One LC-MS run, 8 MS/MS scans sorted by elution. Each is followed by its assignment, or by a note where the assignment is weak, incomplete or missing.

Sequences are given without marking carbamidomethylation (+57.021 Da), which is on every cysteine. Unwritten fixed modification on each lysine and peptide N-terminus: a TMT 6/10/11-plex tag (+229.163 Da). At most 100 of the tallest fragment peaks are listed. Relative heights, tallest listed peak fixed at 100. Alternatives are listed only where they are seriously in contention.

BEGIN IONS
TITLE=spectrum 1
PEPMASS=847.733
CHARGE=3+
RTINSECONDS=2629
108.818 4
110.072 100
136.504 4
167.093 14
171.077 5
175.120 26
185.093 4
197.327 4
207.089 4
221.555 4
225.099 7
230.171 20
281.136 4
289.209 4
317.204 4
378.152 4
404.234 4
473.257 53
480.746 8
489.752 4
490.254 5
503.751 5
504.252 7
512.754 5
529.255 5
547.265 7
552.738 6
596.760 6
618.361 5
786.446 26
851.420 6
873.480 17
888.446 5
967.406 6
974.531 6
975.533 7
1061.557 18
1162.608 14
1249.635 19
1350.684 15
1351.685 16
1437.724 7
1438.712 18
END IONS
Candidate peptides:
* SSS[Phospho]PGAGGGHSTSTSTSPATTLQR	98%
Intensity explained: 78% | Cleavages seen: 13 of 23 | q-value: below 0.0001
Identified fragments: {"H immonium": 110.072, "y_1": 175.120, "int SP": 185.093, "int HS-H2O": 207.089, "int HS": 225.099, "whole tag": 230.171, "a_1": 289.209, "b_1": 317.204, "b_2": 404.234, "b_3-H3PO4": 473.257, "b_10-H3PO4++": 503.751, "b_11-H3PO4++": 547.265, "b_10++": 552.738, "y_5": 618.361, "y_7": 786.446, "y_8": 873.480, "b_9": 967.406, "y_9": 974.531, "y_9 13C": 975.533, "y_10": 1061.557, "y_11": 1162.608, "y_12": 1249.635, "y_13": 1350.684, "y_13 13C": 1351.685, "y_14": 1437.724}

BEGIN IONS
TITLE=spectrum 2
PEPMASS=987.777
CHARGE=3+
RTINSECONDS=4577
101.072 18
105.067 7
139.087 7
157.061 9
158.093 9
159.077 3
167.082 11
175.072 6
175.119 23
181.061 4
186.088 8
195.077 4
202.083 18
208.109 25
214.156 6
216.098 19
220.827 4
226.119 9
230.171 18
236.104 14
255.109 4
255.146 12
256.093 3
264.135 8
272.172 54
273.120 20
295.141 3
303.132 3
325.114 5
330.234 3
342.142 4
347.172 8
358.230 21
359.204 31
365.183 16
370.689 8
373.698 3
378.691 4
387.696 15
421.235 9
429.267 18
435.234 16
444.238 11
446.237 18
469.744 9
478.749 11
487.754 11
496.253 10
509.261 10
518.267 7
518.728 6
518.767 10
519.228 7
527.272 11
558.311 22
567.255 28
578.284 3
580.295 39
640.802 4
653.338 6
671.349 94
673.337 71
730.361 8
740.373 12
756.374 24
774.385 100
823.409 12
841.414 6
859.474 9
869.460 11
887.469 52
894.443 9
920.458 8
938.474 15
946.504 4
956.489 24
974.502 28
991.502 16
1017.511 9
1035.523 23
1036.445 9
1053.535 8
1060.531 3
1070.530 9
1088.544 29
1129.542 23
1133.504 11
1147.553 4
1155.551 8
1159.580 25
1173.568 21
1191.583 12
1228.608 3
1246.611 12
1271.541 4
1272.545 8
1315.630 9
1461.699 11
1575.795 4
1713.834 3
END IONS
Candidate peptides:
* QAEDTISNASSQLSS[Phospho]PPTS[Phospho]PQSSPR	85%
* QAEDTISNASSQLS[Phospho]SPPTS[Phospho]PQSSPR	10%
Intensity explained: 69% | Cleavages seen: 18 of 24
Identified fragments under the best match: {"Q immonium": 101.072, "int SS-H2O": 157.061, "y_1-NH3": 158.093, "int AS": 159.077, "int SS": 175.072, "y_1": 175.119, "int NA": 186.088, "int SN": 202.083, "int SQ": 216.098, "int PQ": 226.119, "whole tag": 230.171, "int SNA-H2O": 255.109, "y_2-NH3": 255.146, "y_2": 272.172, "int SNA": 273.120, "int SSQ": 303.132, "a_1": 330.234, "b_1": 358.230, "y_3": 359.204, "y_7-H3PO4++": 370.689, "b_2": 429.267, "y_4": 446.237, "y_9-H3PO4++": 469.744, "y_10-H3PO4++": 518.267, "y_9++": 518.728, "y_9++ 13C": 519.228, "b_3": 558.311, "y_10++": 567.255, "y_6-H2O": 653.338, "y_6": 671.349, "b_4": 673.337, "y_7-H3PO4": 740.373, "b_5-H2O": 756.374, "b_5": 774.385, "y_8-H3PO4": 841.414, "a_6": 859.474, "b_6-H2O": 869.460, "b_6": 887.469, "y_9-H3PO4": 938.474, "a_7": 946.504, "b_7-H2O": 956.489, "b_7": 974.502, "y_10-H3PO4": 1035.523, "y_9": 1036.445, "b_8-H2O": 1070.530, "b_8": 1088.544, "y_10": 1133.504, "b_9": 1159.580, "b_10-H2O": 1228.608, "b_10": 1246.611, "b_11-H2O": 1315.630, "b_12": 1461.699}

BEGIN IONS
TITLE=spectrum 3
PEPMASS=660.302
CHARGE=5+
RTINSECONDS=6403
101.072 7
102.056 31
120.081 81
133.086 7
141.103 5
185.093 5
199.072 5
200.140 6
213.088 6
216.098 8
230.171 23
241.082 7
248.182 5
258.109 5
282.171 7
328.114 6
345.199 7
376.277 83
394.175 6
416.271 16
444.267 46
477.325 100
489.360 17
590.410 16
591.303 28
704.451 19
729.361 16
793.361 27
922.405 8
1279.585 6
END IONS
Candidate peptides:
* DVM[Oxidation]SDETNNEETES[Phospho]PSQEFVNITK	55%
* DVM[Oxidation]SDET[Phospho]NNEETESPSQEFVNITK	15%
* DVM[Oxidation]SDETNNEETESPS[Phospho]QEFVNITK	10%
* DVM[Oxidation]SDETNNEET[Phospho]ESPSQEFVNITK	10%
Identified fragments under the best match: {"Q immonium": 101.072, "E immonium": 102.056, "F immonium": 120.081, "int PS": 185.093, "int TN": 216.098, "whole tag": 230.171, "int QE": 258.109, "b_1": 345.199, "y_1": 376.277, "a_2": 416.271, "b_2": 444.267, "y_2": 477.325, "y_3": 590.410, "b_3": 591.303, "y_4": 704.451, "b_5-CH4SO": 729.361, "b_5": 793.361, "b_6": 922.405}

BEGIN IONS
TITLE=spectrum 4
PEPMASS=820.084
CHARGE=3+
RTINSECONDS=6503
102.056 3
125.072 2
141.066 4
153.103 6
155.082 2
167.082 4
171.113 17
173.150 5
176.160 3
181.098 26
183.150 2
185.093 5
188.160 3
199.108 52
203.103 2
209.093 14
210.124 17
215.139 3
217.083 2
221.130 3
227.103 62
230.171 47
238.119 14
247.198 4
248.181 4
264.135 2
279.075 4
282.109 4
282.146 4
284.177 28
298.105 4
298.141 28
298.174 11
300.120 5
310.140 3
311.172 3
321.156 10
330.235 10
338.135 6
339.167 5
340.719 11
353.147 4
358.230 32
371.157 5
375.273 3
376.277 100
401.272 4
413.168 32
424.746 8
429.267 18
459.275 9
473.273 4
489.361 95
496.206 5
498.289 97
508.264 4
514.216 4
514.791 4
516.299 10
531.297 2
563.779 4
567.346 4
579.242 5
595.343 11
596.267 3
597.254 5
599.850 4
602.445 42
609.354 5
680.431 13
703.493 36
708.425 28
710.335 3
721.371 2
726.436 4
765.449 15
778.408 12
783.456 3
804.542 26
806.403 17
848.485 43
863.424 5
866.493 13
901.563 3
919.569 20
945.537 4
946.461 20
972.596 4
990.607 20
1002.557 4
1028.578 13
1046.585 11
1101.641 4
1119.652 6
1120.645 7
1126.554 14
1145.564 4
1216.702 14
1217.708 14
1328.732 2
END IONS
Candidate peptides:
* QAS[Phospho]PLGTPT[Phospho]PEADTTLLK	65%
* QAS[Phospho]PLGT[Phospho]PTPEADTTLLK	35%
Identified fragments under the best match: {"E immonium": 102.056, "int LG": 171.113, "int TP-H2O": 181.098, "int TT-H2O": 185.093, "int TP": 199.108, "int TT": 203.103, "int PE-H2O": 209.093, "int TL": 215.139, "int DT": 217.083, "int PE": 227.103, "whole tag": 230.171, "int PT[Phospho]": 279.075, "int PEA": 298.141, "a_1": 330.235, "b_1": 358.230, "y_1": 376.277, "a_2": 401.272, "int PEAD": 413.168, "b_2": 429.267, "y_2": 489.361, "b_3-H3PO4": 498.289, "int PEADT": 514.216, "b_3-NH3": 579.242, "b_4-H3PO4": 595.343, "b_3": 596.267, "y_9-H2O++": 599.850, "y_3": 602.445, "y_4": 703.493, "b_5-H3PO4": 708.425, "b_6-H3PO4": 765.449, "a_5": 778.408, "y_5": 804.542, "b_5": 806.403, "b_6": 863.424, "b_7-H3PO4": 866.493, "y_6-H2O": 901.563, "y_6": 919.569, "b_7-H2O": 946.461, "y_7-H2O": 972.596, "y_7": 990.607, "y_8-H2O": 1101.641, "y_8": 1119.652, "y_9": 1216.702, "y_9 13C": 1217.708}

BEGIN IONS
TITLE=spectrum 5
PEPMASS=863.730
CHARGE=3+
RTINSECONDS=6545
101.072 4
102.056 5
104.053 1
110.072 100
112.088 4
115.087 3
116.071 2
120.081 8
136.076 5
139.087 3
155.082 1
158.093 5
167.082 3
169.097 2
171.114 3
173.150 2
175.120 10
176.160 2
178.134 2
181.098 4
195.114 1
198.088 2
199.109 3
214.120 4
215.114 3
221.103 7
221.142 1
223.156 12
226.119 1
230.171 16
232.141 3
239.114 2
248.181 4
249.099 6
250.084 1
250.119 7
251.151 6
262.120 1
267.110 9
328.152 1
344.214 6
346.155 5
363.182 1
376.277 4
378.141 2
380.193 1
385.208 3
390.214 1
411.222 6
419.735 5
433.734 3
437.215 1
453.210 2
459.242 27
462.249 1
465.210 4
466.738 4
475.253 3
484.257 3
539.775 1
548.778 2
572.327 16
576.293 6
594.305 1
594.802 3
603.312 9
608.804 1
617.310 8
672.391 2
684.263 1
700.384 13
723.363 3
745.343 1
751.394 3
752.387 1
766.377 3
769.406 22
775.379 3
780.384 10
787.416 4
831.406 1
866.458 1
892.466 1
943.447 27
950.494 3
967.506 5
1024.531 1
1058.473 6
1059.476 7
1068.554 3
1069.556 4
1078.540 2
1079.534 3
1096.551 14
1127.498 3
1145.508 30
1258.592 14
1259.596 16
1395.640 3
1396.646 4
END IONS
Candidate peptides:
* NDLQS[Phospho]PTEHISDYGFGGVMGR	95%
* NDLQSPT[Phospho]EHISDYGFGGVMGR	5%
Intensity explained: 78% | Cleavages seen: 16 of 20
Identified fragments under the best match: {"Q immonium": 101.072, "E immonium": 102.056, "M immonium": 104.053, "H immonium": 110.072, "R-NH3 immonium": 112.088, "F immonium": 120.081, "Y immonium": 136.076, "y_1-NH3": 158.093, "int PT-CO": 171.114, "y_1": 175.120, "int PT-H2O": 181.098, "int PT": 199.109, "int GGV": 214.120, "y_2-NH3": 215.114, "int HI-CO": 223.156, "whole tag": 230.171, "y_2": 232.141, "int EH-CO": 239.114, "int EH-H2O": 249.099, "int HI": 251.151, "int GFG": 262.120, "int EH": 267.110, "int PTE": 328.152, "b_1": 344.214, "y_3-NH3": 346.155, "y_3": 363.182, "int EHI": 380.193, "int HISD": 453.210, "b_2": 459.242, "y_4": 462.249, "int PTEH": 465.210, "b_3": 572.327, "y_6": 576.293, "b_9-H3PO4++": 617.310, "a_4": 672.391, "b_4": 700.384, "y_7": 723.363, "b_5-H3PO4": 769.406, "y_8": 780.384, "b_6-H3PO4": 866.458, "y_9": 943.447, "b_7-H3PO4": 967.506, "y_10": 1058.473, "y_10 13C": 1059.476, "b_8-H3PO4": 1096.551, "y_11-H2O": 1127.498, "y_11": 1145.508, "y_12": 1258.592, "y_12 13C": 1259.596, "y_13": 1395.640, "y_13 13C": 1396.646}

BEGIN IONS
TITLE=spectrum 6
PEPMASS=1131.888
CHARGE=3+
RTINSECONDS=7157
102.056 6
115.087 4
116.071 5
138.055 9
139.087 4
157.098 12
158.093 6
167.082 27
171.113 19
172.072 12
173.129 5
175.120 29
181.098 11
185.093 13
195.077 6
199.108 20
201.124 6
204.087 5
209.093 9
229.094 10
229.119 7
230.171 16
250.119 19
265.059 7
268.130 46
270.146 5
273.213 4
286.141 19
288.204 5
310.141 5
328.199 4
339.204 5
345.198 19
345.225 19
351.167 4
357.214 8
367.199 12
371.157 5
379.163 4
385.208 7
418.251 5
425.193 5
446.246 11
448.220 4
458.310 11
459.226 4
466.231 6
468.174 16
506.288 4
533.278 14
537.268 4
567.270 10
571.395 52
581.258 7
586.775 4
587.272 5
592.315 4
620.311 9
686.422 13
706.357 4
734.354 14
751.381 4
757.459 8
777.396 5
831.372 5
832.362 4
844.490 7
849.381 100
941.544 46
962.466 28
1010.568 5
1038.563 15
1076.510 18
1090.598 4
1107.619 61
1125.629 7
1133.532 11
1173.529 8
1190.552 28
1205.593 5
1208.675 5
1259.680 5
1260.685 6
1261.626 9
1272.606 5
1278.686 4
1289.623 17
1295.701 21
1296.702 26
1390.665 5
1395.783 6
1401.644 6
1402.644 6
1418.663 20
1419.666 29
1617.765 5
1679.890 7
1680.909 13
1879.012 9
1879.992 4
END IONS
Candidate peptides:
* DTSSNDINGGVEPTPSTVSTPS[Phospho]PSADLLGLR	98%
Intensity explained: 78% | Cleavages seen: 22 of 30 | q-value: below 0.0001
Identified fragments: {"E immonium": 102.056, "int GV": 157.098, "y_1-NH3": 158.093, "int PS-H2O": 167.082, "int LG": 171.113, "int NG": 172.072, "int TV-CO": 173.129, "y_1": 175.120, "int PT-H2O": 181.098, "int PS": 185.093, "int PT": 199.108, "int TV": 201.124, "int NGG": 229.094, "int DI": 229.119, "whole tag": 230.171, "int PS[Phospho]": 265.059, "int GVE-H2O": 268.130, "int GVE": 286.141, "y_2": 288.204, "y_3-NH3": 328.199, "b_1": 345.198, "y_3": 345.225, "int PSAD": 371.157, "int PSTV": 385.208, "a_2": 418.251, "b_2": 446.246, "y_4": 458.310, "b_3": 533.278, "y_5": 571.395, "a_4": 592.315, "b_4": 620.311, "y_6": 686.422, "a_5": 706.357, "b_5": 734.354, "y_7": 757.459, "b_6-H2O": 831.372, "b_6-NH3": 832.362, "y_8": 844.490, "b_6": 849.381, "y_9": 941.544, "b_7": 962.466, "y_10-H3PO4": 1010.568, "b_8": 1076.510, "y_11-H3PO4": 1107.619, "b_9": 1133.532, "b_10-NH3": 1173.529, "b_10": 1190.552, "y_11": 1205.593, "y_12-H3PO4": 1208.675, "a_11": 1261.626, "b_11": 1289.623, "y_13-H3PO4": 1295.701, "y_13-H3PO4 13C": 1296.702, "a_12": 1390.665, "b_12-NH3": 1401.644, "b_12-NH3 13C": 1402.644, "b_12": 1418.663, "b_12 13C": 1419.666, "y_17-H3PO4": 1679.890}

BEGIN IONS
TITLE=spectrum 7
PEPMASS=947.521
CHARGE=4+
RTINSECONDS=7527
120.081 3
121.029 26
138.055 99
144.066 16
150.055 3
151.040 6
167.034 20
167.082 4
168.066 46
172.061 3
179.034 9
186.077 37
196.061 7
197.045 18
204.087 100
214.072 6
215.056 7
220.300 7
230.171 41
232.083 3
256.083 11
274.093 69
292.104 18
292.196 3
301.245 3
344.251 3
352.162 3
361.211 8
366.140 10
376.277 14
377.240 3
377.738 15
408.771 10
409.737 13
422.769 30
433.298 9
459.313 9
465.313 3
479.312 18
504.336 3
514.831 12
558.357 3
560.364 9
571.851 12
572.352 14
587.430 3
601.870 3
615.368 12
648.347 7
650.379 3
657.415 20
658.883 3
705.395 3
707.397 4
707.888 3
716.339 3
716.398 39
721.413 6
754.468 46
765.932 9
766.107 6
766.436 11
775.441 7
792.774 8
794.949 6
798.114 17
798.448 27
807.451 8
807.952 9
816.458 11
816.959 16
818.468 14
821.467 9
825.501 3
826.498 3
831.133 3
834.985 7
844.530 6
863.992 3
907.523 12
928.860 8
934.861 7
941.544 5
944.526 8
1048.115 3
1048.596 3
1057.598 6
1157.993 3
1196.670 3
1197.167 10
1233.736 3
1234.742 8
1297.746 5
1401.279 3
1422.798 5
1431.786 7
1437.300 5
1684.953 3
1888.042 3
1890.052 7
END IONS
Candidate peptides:
* KQELANSSDVT[Phospho]LPDRPLSPPLTAPPTM[Oxidation]K	60%
* KQELANSSDVTLPDRPLS[Phospho]PPLTAPPTM[Oxidation]K	40%
Identified fragments under the best match: {"whole tag": 230.171, "y_4++": 361.211, "y_1": 376.277, "y_5-CH4SO++": 377.738, "y_5++": 409.737, "b_3++": 422.769, "y_2-CH4SO": 459.313, "b_4++": 479.312, "b_5++": 514.831, "y_3-CH4SO": 560.364, "b_6++": 571.851, "b_6++ 13C": 572.352, "b_1": 587.430, "b_7++": 615.368, "y_4-CH4SO": 657.415, "b_8++": 658.883, "b_9-H2O++": 707.397, "b_9-NH3++": 707.888, "b_9++": 716.398, "y_4": 721.413, "y_5-CH4SO": 754.468, "b_10++": 765.932, "b_10++ 13C": 766.436, "b_11-H3PO4++": 807.451, "b_11-H3PO4++ 13C": 807.952, "y_5": 818.468, "y_6-CH4SO": 825.501, "b_3": 844.530, "b_12-H3PO4++": 863.992, "b_18-H3PO4++": 1196.670, "y_10-CH4SO": 1233.736, "y_10": 1297.746, "b_9": 1431.786}

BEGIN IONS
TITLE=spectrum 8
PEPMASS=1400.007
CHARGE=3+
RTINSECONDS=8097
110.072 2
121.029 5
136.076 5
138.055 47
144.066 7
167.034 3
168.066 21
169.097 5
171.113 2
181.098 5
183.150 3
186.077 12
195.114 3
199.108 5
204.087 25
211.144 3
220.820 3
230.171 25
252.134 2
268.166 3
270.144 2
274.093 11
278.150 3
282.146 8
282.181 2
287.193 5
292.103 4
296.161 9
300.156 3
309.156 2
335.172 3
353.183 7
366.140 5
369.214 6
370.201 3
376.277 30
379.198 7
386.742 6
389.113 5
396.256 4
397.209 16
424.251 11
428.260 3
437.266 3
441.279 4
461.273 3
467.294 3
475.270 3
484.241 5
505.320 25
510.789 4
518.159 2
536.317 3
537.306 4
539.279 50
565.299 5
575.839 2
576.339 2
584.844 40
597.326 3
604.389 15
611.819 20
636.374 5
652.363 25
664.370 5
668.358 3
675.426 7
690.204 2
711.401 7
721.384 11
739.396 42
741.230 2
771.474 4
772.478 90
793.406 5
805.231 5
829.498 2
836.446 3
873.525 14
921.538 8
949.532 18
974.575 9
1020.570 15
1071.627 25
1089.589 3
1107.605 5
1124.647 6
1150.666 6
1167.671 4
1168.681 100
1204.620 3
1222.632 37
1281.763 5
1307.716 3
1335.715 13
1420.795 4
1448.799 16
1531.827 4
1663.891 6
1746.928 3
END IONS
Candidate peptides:
* GHDLSPLASDILTNTS[Phospho]GSM[Oxidation]DEGDDYLPPTTPAVEK	35%
* GHDLSPLASDILTNTSGS[Phospho]M[Oxidation]DEGDDYLPPTTPAVEK	30%
* GHDLSPLASDILTNT[Phospho]SGSM[Oxidation]DEGDDYLPPTTPAVEK	25%
* GHDLSPLASDILTNTSGSM[Oxidation]DEGDDY[Phospho]LPPTTPAVEK	5%
Identified fragments under the best match: {"H immonium": 110.072, "Y immonium": 136.076, "int PA": 169.097, "int AV": 171.113, "int PT-H2O": 181.098, "int PL-CO": 183.150, "int PP": 195.114, "int PT": 199.108, "int PL": 211.144, "whole tag": 230.171, "int PAV": 268.166, "b_3++": 270.144, "int PPT-H2O": 278.150, "int PTT-H2O": 282.146, "int PLA": 282.181, "b_1": 287.193, "int PPT": 296.161, "int PTT": 300.156, "int SPLA": 369.214, "b_5++": 370.201, "y_1": 376.277, "y_5++": 386.742, "a_2": 396.256, "int PPTT": 397.209, "b_2": 424.251, "y_6-H2O++": 428.260, "y_6++": 437.266, "b_7++": 475.270, "int PLASD": 484.241, "y_2": 505.320, "b_8++": 510.789, "y_8++": 536.317, "b_3": 539.279, "int PPTTPA": 565.299, "y_9-H2O++": 575.839, "y_9-H2O++ 13C": 576.339, "y_9++": 584.844, "int PLASDI": 597.326, "y_3": 604.389, "b_10++": 611.819, "b_4": 652.363, "b_11++": 668.358, "y_4": 675.426, "a_5": 711.401, "b_5-H2O": 721.384, "b_5": 739.396, "y_5": 772.478, "b_6": 836.446, "y_6": 873.525, "a_7": 921.538, "b_7": 949.532, "y_7": 974.575, "b_8": 1020.570, "y_8": 1071.627, "b_9-H2O": 1089.589, "b_9": 1107.605, "y_9-H2O": 1150.666, "y_9": 1168.681, "b_10-H2O": 1204.620, "b_10": 1222.632, "y_10": 1281.763, "a_11": 1307.716, "b_11": 1335.715, "a_12": 1420.795, "b_12": 1448.799, "b_13-H2O": 1531.827, "b_14": 1663.891, "b_15-H2O": 1746.928}

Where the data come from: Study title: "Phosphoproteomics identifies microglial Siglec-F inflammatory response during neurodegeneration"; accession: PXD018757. Biological source: Mus musculus. Phosphoproteomics of mouse models of neurodegeneration (CK-p25, 5XFAD, Tau P301S) in hippocampus and cortex, compared with wild-type or control mice. TMT-multiplexed peptides were enriched for phosphotyrosine, MAPK/CDK substrate motifs or global phosphopeptides. Sample details: method: TMT labelled, phosphopeptide enrichment, LC-MS/MS. Proteolysis: trypsin. The experiment used HCD for fragmentation.